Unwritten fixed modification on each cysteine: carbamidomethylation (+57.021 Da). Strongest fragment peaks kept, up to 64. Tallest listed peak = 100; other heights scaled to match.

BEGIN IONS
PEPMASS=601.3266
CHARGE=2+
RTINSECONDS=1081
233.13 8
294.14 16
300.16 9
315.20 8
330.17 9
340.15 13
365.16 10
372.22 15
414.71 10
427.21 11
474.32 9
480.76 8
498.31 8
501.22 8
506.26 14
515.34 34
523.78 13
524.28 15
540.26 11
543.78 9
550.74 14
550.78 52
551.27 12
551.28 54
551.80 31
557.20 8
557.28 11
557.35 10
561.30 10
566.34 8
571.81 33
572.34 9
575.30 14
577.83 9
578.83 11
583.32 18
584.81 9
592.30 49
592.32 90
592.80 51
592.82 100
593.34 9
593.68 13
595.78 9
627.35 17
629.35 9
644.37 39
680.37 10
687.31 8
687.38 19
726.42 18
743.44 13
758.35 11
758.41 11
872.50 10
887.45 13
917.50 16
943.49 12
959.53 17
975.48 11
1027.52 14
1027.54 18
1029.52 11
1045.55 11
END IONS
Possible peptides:
1) (ac)-LSSEVEALRR	0.75
Observed mass: 1200.639 Da
Explained peaks: {"592.82": "p-NH3++", "592.32": "p-H2O++", "644.37": "y5", "515.34": "y4", "726.42": "y6-NH3", "1027.54": "b9", "959.53": "y8", "627.35": "y5-NH3", "372.22": "y6++", "743.44": "y6", "523.78": "y9++", "758.35": "b7", "1029.52": "y9-NH3", "540.26": "b5-H2O", "872.50": "y7", "330.17": "b3", "687.31": "b6", "498.31": "y4-NH3"}

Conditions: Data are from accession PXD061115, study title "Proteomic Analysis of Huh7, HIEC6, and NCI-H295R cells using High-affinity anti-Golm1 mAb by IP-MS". Material from Homo sapiens was analysed. The digest was prepared with trypsin. Recorded on Bruker Daltonics timsTOF series.